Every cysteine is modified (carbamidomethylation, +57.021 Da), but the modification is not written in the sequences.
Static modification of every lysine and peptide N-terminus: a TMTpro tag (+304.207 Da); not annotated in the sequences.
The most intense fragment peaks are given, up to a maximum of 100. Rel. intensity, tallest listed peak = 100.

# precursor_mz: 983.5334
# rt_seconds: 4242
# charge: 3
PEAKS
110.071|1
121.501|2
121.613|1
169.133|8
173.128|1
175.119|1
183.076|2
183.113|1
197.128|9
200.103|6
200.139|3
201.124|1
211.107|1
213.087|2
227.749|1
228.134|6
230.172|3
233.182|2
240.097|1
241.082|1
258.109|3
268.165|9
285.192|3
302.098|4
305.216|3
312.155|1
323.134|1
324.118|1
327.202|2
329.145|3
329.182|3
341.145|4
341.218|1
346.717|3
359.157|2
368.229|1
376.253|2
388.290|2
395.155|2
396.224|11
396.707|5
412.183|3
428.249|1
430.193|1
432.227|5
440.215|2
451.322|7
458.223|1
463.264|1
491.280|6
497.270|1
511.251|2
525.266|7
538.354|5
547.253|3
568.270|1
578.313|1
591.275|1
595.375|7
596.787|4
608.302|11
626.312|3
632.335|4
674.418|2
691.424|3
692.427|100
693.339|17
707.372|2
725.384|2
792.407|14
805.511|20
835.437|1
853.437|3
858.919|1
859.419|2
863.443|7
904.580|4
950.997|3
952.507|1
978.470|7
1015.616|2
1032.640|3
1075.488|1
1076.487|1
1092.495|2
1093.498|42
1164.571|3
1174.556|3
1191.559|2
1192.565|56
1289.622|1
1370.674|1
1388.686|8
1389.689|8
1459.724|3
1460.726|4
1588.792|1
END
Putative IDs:
1. ADSDVADDVPVAQETVQVIPGSK: firm, 99%
Modifications: only the fixed ones
Theoretical neutral mass: 2947.5635 Da
Intensity explained: 82%
Protein: Oxysterol-binding protein-related protein 2 (OSBPL2, Q9H1P3)
Protein positions: 339-361
Precursor neutral mass: 2947.578 Da
Peak annotations: 169.133 int(VP-CO), 173.128 int(TV-CO), 183.113 int(TV-H2O), 197.128 int(VP), 200.103 int(AQ), 200.139 int(VQ-CO), 201.124 int(TV), 228.134 int(VQ), 240.097 int(QE-H2O), 258.109 int(QE), 268.165 int(PVA), 302.098 int(ADD), 305.216 whole tag, 312.155 int(DVP), 327.202 int(VQV), 329.145 int(AQE), 329.182 int(TVQ), 341.145 int(QET-H2O), 341.218 int(QVI), 346.717 y4^2+, 359.157 int(QET), 376.253 b1, 396.224 int(PVAQ), 428.249 int(TVQV), 430.193 int(AQET), 451.322 y1, 458.223 int(QETV), 491.280 b2, 525.266 int(PVAQE), 538.354 y2, 578.313 b3, 595.375 y3, 626.312 int(PVAQET), 674.418 y4-H2O, 692.427 y4, 693.339 b4, 792.407 b5, 805.511 y5, 863.443 b6, 904.580 y6, 978.470 b7, 1015.616 y7-NH3, 1032.640 y7, 1075.488 b8-H2O, 1076.487 b8-H2O 13C, 1093.498 b8, 1164.571 a9, 1174.556 b9-H2O, 1192.565 b9, 1289.622 b10, 1370.674 b11-H2O, 1388.686 b11, 1389.689 b11 13C, 1459.724 b12, 1460.726 b12 13C

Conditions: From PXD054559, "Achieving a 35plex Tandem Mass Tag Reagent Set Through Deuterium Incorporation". Species of origin: Homo sapiens. Digestion of the proteins employed trypsin. Fragmented by HCD.